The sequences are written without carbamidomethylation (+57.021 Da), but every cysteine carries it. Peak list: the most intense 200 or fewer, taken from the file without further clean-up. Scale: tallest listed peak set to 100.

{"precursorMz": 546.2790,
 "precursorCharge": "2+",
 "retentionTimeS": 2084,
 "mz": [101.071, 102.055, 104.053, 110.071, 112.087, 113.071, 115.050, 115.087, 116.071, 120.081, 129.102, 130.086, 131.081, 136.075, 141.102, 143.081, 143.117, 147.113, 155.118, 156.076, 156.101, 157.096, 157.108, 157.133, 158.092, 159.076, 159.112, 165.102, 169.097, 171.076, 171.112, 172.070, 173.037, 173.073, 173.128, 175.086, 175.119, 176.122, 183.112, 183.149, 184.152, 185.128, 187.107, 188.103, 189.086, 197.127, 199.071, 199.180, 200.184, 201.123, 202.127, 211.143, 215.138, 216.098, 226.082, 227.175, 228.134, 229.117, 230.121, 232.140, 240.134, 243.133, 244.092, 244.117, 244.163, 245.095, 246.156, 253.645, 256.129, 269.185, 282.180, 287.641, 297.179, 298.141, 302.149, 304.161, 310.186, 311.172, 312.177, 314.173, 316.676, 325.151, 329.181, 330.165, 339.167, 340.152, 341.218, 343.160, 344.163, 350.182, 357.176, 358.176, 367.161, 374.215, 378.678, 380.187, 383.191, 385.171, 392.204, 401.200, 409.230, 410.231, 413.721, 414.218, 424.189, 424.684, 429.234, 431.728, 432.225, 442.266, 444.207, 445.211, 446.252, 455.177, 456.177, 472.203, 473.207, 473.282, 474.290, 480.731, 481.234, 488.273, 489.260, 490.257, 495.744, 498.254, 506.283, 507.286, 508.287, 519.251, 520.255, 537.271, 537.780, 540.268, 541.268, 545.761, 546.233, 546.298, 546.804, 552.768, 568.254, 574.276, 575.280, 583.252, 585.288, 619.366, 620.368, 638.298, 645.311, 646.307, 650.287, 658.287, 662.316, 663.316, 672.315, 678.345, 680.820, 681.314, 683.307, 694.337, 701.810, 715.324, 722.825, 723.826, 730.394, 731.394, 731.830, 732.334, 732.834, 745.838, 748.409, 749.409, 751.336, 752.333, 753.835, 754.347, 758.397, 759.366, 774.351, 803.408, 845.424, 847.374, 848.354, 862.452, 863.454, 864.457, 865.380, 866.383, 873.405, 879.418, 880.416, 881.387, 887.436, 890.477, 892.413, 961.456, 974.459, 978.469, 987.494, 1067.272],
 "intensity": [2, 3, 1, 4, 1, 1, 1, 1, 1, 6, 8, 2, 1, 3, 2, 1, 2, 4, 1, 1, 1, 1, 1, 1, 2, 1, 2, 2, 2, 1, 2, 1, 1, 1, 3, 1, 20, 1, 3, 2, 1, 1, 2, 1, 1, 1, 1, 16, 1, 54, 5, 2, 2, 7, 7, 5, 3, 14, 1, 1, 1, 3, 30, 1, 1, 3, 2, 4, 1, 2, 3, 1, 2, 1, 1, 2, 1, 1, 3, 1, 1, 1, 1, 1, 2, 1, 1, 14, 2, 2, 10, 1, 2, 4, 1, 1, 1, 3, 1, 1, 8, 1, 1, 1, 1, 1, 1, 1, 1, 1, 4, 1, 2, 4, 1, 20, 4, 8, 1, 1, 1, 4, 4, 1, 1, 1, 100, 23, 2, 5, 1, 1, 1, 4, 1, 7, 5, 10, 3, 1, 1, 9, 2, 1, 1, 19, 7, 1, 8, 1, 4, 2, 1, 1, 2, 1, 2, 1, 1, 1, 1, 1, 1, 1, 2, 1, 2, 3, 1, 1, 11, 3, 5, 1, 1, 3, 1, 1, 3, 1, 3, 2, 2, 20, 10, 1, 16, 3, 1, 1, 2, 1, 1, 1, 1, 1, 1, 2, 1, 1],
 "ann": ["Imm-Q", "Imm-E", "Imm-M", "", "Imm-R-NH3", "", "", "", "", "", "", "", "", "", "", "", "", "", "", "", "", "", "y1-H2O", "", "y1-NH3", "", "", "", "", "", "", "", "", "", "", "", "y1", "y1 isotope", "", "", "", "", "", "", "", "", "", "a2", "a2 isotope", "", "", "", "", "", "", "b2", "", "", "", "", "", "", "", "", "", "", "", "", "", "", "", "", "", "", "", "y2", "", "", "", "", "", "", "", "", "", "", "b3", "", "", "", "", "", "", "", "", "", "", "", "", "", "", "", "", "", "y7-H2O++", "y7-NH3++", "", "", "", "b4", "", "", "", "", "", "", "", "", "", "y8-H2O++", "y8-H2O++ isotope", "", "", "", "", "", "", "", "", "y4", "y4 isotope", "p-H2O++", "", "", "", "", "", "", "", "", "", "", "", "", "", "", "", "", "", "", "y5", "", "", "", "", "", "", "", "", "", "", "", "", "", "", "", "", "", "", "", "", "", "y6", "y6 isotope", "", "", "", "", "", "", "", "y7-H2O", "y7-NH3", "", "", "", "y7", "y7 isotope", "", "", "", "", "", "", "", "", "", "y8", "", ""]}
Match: LLNTMSQER [good, 90%]
Modified residues: none
Error: -0.6 ppm
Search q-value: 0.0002
Protein match: RNA helicase (AXG93_1130s1780, A0A176VG96)
Organism: Marchantia polymorpha
Neutral mass: 1090.543 Da
Residues whose order the peaks leave open: S6-Q7
Probably mixed in: DINELPPHR, 2+, precursor 545.79. Ions: b2 229.117, y2 312.177, b3 343.160, y3 409.230, b4 472.203, y4 506.283, b5 585.288, y5 619.366, y6 748.409, y7 862.452

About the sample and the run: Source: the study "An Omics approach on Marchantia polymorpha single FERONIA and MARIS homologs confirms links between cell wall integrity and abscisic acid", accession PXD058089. The sample is from Marchantia polymorpha. The peptides come from proteins digested with trypsin. Precursors were fragmented using HCD; instrument: Q Exactive Plus.